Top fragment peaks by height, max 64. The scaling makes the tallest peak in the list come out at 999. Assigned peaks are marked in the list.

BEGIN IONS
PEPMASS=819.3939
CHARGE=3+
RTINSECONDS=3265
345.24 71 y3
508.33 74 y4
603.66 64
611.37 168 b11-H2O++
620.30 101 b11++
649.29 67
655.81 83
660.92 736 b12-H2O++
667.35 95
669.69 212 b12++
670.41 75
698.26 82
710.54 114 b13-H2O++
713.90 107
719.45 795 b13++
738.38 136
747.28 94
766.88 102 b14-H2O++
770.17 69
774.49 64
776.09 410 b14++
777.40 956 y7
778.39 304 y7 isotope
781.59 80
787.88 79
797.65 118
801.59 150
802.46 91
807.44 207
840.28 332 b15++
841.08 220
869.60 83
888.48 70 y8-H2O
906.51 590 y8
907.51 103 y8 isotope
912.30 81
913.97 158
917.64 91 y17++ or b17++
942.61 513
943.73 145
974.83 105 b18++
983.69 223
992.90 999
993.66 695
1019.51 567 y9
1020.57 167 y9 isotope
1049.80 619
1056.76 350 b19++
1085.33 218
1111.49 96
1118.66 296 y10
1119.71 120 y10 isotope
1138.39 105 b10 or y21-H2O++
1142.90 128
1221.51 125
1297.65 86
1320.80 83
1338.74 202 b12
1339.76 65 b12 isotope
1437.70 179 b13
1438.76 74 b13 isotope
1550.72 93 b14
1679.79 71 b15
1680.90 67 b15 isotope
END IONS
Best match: YTEQTGTEVETVVIEPGDYPTK
Estimated confidence: good, 90%
Lower-ranked matches: nothing close
Mods: none
Elemental formula: C108H166N24O41
Error: -1.8 ppm
Share of listed intensity explained: 56%
From protein: Multiple sugar transport system substrate-binding protein (SAMN02745229_02958, A0A1M6AGV5)
Organism: Butyrivibrio fibrisolvens
Precursor neutral mass: 2455.160 Da
Order not shown by the fragments: Y1-T11, P16-D18, P20-K22

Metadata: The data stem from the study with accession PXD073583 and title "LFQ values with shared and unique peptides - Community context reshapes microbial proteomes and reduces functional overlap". The sample: medium: YCFA medium. Enzyme used for proteolysis: trypsin. Fragmentation was done with CID. Fragments were measured at unit resolution, so match them within 0.5 m/z.